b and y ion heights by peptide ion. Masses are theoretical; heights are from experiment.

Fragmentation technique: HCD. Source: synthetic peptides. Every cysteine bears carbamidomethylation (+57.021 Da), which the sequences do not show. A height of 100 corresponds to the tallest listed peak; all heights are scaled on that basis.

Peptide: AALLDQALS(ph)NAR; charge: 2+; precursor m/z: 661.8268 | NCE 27
1. 143.08  14 (b2+)
2. 175.12  9 (y1+)
3. 246.16  6 (y2+)
4. 256.17  100 (b3+)
5. 360.20  9 (y3+)
6. 369.25  20 (b4+)
7. 420.19  4 (y7++)
8. 477.71  4 (y8++)
9. 484.28  15 (b5+)
10. 527.20  28 (y4+)
11. 534.25  18 (y9++)
12. 590.79  24 (y10++)
13. 626.31  3 (y11++)
14. 640.28  16 (y5+)
15. 683.37  18 (b7+)
16. 711.32  35 (y6+)
17. 796.46  7 (b8+)
18. 839.38  12 (y7+)
19. 954.40  100 (y8+)
20. 1067.49  44 (y9+)
21. 1180.57  6 (y10+)

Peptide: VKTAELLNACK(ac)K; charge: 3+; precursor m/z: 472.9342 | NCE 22
1. 147.11  2 (y1+)
2. 228.17  4 (b2+)
3. 265.15  2 (b5++)
4. 274.65  6 (y4++)
5. 317.22  5 (y2+)
6. 321.69  11 (b6++)
7. 331.67  23 (y5++)
8. 378.24  15 (b7++)
9. 388.21  11 (y6++)
10. 400.26  2 (b4+)
11. 435.26  10 (b8++)
12. 444.75  3 (y7++)
13. 470.78  5 (b9++)
14. 477.25  27 (y3+)
15. 509.27  1 (y8++)
16. 529.30  14 (b5+)
17. 548.29  39 (y4+)
18. 595.32  2 (y10++)
19. 642.38  79 (b6+)
20. 659.36  4 (y11++)
21. 662.33  100 (y5+)
22. 755.47  17 (b7+)
23. 775.41  8 (y6+)
24. 869.51  5 (b8+)
25. 888.50  1 (y7+)

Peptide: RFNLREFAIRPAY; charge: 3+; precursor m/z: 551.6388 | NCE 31
1. 182.08  100 (y1+)
2. 253.12  10 (y2+)
3. 304.18  3 (b2+)
4. 310.18  5 (y5++)
5. 344.21  28 (b5++)
6. 350.17  29 (y3+)
7. 408.73  21 (b6++)
8. 418.22  14 (b3+)
9. 506.27  16 (y4+)
10. 517.78  21 (b8++)
11. 531.30  16 (b4+)
12. 574.32  19 (b9++)
13. 618.35  7 (y10++)
14. 619.36  26 (y5+)
15. 652.37  12 (b10++)
16. 675.37  10 (y11++)
17. 690.39  28 (y6+)
18. 748.90  29 (y12++)
19. 837.46  21 (y7+)
20. 966.50  19 (y8+)